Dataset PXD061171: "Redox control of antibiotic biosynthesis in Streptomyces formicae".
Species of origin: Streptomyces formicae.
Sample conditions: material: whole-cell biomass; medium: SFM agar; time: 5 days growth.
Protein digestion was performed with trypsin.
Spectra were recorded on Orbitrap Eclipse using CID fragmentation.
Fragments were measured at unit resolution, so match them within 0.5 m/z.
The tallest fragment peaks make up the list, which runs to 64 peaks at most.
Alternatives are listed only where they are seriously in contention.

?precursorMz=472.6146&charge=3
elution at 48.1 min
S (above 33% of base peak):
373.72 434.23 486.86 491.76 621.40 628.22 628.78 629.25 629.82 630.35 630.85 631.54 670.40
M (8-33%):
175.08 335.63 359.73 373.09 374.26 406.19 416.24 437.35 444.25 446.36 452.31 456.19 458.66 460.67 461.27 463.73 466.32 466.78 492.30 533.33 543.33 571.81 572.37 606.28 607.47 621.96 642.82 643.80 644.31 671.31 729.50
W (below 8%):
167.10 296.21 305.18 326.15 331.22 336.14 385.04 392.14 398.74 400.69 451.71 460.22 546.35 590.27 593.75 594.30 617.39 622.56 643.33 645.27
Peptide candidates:
1. [TMTpro]-EVGRPEIGVR: high, 99%
Theoretical neutral mass: 1414.8217 Da
Protein: Putative ppGpp synthetase/hydrolase (KY5_5921, A0A291QGU5)
Organism: Streptomyces formicae
Fragment matches:
175.08,y1
331.22,y3
444.25,y4
670.40,y6
335.63,y6²⁺
491.76,y9²⁺
434.23,b1
533.33,b2
590.27,b3
373.72,b4²⁺
486.86,b6²⁺
543.33,b7²⁺
571.81,b8²⁺
621.40,b9²⁺
729.50,b4-NH3
406.19,a1
466.78,prec-H2O³⁺
671.31,y6 M+1